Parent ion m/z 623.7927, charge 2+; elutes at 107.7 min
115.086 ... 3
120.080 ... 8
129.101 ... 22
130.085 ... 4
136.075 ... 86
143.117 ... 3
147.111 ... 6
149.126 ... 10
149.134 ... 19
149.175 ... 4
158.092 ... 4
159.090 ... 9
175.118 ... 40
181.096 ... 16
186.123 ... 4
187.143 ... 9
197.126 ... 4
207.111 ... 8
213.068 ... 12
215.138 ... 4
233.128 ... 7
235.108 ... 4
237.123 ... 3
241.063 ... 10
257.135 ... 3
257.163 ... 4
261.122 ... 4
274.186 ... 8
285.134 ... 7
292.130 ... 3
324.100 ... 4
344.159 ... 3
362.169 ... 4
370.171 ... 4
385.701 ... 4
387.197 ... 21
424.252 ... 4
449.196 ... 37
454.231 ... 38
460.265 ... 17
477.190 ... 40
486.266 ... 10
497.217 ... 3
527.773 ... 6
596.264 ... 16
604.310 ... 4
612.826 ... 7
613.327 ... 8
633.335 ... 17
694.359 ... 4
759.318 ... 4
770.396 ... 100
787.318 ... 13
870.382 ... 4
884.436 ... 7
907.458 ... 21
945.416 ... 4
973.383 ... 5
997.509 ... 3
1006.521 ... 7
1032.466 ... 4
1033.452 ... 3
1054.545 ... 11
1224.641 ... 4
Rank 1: C(pyrocam)PVHFYWVR [75%]; or none of these [25%]
Marked peaks: y5+ 770.396 | imm(Y) 136.075 | b4+ 477.190 | y1+ 175.118 | y6++ 454.231 | a4+ 449.196 | y6+ 907.458 | y3+ 460.265 | b6+ 787.318 | a2+ 213.068 | b2+ 241.063 | imm(W) 159.090 | imm(F) 120.080 | y2+ 274.186 | internal HF 285.134 | y7+ 1006.521 | internal PV 197.126 | y5++ 385.701 | y2-NH3+ 257.163 | y1-NH3+ 158.092 | internal FYW 497.217

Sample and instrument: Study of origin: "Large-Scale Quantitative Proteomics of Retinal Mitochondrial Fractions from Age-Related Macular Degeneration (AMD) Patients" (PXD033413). This one is from Homo sapiens. Sample details: material: retinal pigment epithelium, organelle-enriched fraction; clinical group: early AMD (Minnesota Grading System stage 2). Cleavage enzyme: trypsin. Recorded on Orbitrap Fusion Lumos.